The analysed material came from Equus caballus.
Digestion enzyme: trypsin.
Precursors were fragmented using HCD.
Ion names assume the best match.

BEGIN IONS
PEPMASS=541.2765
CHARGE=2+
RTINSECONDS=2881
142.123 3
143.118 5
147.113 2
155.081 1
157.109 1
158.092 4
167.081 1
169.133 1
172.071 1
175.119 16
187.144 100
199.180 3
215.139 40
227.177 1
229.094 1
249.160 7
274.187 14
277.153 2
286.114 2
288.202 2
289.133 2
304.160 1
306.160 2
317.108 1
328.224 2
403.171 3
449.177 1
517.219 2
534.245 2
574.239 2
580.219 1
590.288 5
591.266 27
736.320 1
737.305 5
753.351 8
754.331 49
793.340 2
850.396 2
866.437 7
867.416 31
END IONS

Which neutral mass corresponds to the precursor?
1080.538 Da, calculated as (m/z − 1.00728) × 2.

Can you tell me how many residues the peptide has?
Residues: 9.

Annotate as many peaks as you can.
175.119 = y1 +R | 306.160 = y2 +M | 534.245 = y4 +NN | 591.266 = y5 +G | 754.331 = y6 +Y | 867.416 = y7 +I | 215.139 = b2 +TL | 328.224 = b3 +I | 157.109 = y1-H2O | 158.092 = y1-NH3 | 289.133 = y2-NH3 | 517.219 = y4-NH3 | 574.239 = y5-NH3 | 737.305 = y6-NH3 | 850.396 = y7-NH3 | 187.144 = a2 | 172.071 = GN internal | 199.180 = LI-CO internal | 227.177 = LI internal | 229.094 = NN internal | 249.160 = IY-CO internal | 277.153 = IY internal | 286.114 = GNN internal | 449.177 = YGNN internal

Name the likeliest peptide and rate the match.
TLIYGNNMR
How sure: confident

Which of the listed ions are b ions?
b2 and b3.